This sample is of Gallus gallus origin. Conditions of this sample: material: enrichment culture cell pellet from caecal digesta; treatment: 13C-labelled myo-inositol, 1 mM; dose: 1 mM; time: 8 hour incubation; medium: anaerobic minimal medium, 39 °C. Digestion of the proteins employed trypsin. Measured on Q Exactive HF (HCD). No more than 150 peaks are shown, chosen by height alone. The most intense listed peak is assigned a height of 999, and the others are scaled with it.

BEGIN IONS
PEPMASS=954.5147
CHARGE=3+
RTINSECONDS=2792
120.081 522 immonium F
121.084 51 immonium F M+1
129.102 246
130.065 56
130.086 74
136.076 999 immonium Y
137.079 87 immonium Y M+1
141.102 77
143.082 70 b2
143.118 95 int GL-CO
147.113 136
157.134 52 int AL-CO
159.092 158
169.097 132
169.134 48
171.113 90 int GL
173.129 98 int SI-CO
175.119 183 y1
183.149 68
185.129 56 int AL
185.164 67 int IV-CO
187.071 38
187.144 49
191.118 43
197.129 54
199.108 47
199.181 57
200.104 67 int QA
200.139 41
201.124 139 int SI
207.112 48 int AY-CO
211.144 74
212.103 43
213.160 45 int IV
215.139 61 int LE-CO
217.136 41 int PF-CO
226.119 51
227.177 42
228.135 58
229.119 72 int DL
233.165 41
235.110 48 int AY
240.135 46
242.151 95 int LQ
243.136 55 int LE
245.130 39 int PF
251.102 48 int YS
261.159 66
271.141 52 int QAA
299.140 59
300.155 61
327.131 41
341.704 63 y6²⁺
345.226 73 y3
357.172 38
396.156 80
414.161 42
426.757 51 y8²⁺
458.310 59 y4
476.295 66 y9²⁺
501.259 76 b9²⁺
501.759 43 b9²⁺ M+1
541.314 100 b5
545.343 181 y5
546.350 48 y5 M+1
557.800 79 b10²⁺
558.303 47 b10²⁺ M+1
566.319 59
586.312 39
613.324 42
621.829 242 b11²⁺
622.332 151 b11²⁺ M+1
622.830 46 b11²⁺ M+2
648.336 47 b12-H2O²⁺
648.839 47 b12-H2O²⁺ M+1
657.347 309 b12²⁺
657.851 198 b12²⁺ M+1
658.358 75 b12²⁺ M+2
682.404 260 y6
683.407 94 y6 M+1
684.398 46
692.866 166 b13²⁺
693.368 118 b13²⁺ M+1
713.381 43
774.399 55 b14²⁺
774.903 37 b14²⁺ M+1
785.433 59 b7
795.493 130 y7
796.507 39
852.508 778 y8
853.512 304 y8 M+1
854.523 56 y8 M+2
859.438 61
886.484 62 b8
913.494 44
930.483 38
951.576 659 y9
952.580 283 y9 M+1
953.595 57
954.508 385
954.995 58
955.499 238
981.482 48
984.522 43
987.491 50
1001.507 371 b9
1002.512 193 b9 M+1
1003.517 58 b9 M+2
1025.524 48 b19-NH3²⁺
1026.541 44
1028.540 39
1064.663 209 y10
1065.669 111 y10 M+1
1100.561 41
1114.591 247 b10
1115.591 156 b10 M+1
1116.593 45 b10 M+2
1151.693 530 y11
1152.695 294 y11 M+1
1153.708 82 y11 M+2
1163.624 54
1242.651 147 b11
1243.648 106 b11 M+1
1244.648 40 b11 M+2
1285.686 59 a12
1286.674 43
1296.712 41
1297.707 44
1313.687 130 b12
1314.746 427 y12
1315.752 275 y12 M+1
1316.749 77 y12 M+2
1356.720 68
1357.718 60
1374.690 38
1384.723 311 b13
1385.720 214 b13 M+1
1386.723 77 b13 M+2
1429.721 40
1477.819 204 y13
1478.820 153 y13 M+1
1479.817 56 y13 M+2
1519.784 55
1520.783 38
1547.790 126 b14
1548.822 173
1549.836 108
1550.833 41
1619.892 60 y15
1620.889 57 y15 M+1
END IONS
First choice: AALERPFTDLQAAYYSIVGLHSLGLR (very high, 99%)
PTMs: none; Elemental formula: C131H205N35O37; Theoretical neutral mass: 2860.5236 Da; Error: -0.5 ppm; Share of listed intensity explained: 75%; Bond coverage: 20 of 25; Precursor neutral mass: 2860.522 Da; Order not shown by the fragments: L3-R5, P6-F7, G24-L25